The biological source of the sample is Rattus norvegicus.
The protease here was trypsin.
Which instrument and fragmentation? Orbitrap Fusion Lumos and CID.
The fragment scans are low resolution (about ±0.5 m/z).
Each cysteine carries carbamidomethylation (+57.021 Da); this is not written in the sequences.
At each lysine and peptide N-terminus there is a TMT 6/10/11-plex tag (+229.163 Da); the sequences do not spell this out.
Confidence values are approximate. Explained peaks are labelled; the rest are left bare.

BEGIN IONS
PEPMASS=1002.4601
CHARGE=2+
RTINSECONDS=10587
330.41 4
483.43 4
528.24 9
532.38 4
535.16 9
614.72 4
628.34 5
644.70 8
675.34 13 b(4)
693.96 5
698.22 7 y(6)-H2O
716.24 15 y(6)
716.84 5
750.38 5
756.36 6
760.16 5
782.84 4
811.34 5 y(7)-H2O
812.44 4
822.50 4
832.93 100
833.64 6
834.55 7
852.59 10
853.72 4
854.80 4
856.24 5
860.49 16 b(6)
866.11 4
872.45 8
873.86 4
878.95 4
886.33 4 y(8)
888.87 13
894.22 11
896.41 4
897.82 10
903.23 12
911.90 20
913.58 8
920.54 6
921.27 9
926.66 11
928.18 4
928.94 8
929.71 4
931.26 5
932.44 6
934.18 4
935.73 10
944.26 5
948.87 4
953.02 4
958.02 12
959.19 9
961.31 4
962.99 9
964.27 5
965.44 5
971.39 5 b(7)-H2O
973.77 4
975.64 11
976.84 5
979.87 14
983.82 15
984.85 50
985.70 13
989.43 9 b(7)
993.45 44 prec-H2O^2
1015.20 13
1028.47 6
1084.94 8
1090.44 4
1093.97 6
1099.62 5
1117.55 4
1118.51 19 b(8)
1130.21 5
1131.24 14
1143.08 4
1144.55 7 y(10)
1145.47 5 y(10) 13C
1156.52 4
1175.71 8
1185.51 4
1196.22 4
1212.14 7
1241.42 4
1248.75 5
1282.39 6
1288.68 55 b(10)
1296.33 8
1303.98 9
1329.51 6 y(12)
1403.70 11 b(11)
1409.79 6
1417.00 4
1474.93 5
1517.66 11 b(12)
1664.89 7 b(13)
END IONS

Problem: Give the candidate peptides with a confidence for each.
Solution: IM[Oxidation]NAGQEEGIDNFGTY - 99%